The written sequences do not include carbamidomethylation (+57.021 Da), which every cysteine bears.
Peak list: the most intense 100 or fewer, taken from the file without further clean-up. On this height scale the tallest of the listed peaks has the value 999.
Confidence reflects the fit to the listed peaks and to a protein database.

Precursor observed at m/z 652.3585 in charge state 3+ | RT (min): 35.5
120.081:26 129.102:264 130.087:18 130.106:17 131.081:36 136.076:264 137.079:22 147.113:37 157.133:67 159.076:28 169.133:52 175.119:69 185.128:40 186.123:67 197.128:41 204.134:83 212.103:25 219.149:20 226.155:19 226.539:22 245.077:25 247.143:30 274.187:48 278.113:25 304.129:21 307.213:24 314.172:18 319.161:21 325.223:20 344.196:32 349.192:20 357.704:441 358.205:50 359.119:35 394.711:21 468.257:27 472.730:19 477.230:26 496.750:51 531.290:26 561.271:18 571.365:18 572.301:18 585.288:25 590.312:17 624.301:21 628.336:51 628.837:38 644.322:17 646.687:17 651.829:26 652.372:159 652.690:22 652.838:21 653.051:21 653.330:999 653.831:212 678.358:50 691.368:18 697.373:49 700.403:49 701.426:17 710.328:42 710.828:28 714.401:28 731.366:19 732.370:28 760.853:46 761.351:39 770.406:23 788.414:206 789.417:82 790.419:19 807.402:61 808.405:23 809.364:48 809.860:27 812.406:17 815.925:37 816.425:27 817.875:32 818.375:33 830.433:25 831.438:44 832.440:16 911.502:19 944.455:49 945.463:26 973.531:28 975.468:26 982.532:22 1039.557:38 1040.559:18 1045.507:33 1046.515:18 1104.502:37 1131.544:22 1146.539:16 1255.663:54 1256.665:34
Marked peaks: y_1 147.113, y_2 204.134, y_3 319.161, y_5 477.230, y_6 590.312, y_7 691.368, y_8 788.414, y_8^2 394.711, y_10 973.531, y_13 1255.663, y_13^2 628.336, y_16^2 815.925, b_2 226.155, b_3 325.223, b_5 571.365, b_6 700.403, b_8 911.502, b_9 982.532, b_10 1039.557, y_1-18 129.102, y_1-17 130.087, y_2-18 186.123, y_6-18 572.301, y_8-18 770.406, b_3-18 307.213, prec-17^3 646.687, PVF internal 344.196, PNAGK internal 468.257, PTLSAD internal 585.288, Imm-F 120.081, y_1-18+i 130.106, y_13^2+i 628.837, y_8+i 789.417, y_8+2i 790.419, y_16^2+i 816.425, b_10+i 1040.559, y_13+i 1256.665
Rank 1: KPVFVEPNAGKPTLSADGK
Reliability: near certain, 99%
Molecular formula: C88H143N23O27; Calculated monoisotopic mass: 1954.0524 Da; Error: +0.7 ppm; Bonds covered: 14 of 18; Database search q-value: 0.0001; Source protein: Methionine synthase (Ferpe_0975, H9UC42); Residues: 236-254; Protein's organism: Fervidobacterium pennivorans

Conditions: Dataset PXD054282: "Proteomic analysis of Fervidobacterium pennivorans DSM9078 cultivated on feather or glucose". Source organism: Fervidobacterium pennivorans DSM 9078. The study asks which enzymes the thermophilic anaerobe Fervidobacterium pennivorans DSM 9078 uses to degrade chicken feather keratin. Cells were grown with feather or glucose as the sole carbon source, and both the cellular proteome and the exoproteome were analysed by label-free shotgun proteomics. Proteins were extracted by bead-beating, briefly run into SDS-PAGE as a single band, alkylated and digested with trypsin. Peptides were analysed on an Orbitrap Exploris 480 in data-dependent mode and quantified by spectral counting. Experimental condition: strain: DSM 9078; genome: CP003260. Enzyme used for proteolysis: trypsin. Which instrument? Orbitrap Exploris 480.